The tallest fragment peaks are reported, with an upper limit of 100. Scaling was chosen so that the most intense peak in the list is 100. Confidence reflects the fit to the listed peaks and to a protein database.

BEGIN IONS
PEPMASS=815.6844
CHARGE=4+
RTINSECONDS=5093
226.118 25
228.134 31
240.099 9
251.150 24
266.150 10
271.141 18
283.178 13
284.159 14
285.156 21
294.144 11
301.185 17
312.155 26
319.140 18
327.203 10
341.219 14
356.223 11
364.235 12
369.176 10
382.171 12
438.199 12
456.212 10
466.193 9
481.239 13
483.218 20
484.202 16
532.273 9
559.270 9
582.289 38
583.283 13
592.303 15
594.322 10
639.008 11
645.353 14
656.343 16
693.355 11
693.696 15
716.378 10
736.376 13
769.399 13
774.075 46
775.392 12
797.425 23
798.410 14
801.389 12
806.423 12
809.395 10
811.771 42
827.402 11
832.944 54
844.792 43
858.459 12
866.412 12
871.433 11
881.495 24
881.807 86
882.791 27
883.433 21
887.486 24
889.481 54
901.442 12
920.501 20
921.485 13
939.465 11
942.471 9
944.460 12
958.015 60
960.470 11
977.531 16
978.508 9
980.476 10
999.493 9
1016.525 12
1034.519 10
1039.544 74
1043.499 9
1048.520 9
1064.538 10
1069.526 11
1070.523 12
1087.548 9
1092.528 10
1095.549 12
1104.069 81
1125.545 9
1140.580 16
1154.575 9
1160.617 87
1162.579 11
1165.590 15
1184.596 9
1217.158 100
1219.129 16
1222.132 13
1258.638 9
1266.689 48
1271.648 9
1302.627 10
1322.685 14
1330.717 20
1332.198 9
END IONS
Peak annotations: y12^2 = 797.425 | y13^2 = 832.944 | y14^2 = 889.481 | y15^2 = 958.015 | y15^3 = 639.008 | y16^2 = 1039.544 | y16^3 = 693.355 | y17^2 = 1104.069 | y17^3 = 736.376 | y18^2 = 1160.617 | y18^3 = 774.075 | y19^2 = 1217.158 | y19^3 = 811.771 | y20^2 = 1266.689 | y20^3 = 844.792 | y21^2 = 1330.717 | y21^3 = 887.486 | y22^3 = 920.501 | y24^3 = 977.531 | y7-NH3 = 944.460 | y17-NH3^2 = 1095.549 | b3-H2O = 312.155 | b4-H2O = 369.176 | b5-H2O = 483.218 | b5-NH3 = 484.202 | b6-H2O = 582.289 | int. VQ = 228.134 | int. HI = 251.150 | int. GNV = 271.141 | int. IGN = 285.156 | int. VQV = 327.203 | int. QVL = 341.219
Candidate sequences:
1. ESIGNVQVLLEYHIAYLKEVEQLRMER - 0.99
PTMs: none; Precursor error: +0.4 ppm; Taxon: Mus musculus; Order not fixed by the main ion series: E1-I3, G4-N5, Y16-R27

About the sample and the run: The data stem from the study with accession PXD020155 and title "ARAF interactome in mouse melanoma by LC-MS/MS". Taxonomy: Mus musculus. Conditions of this sample: strain: NRAS-mutated mouse melanoma cells; material: cultured melanoma cells; medium: HAM F-12 with 10% fetal bovine serum; extract: anti-ARAF immunoprecipitation, on-bead tryptic digest. Protease for the digest: trypsin. MS2 spectra: HCD, acquired on Q Exactive HF-X.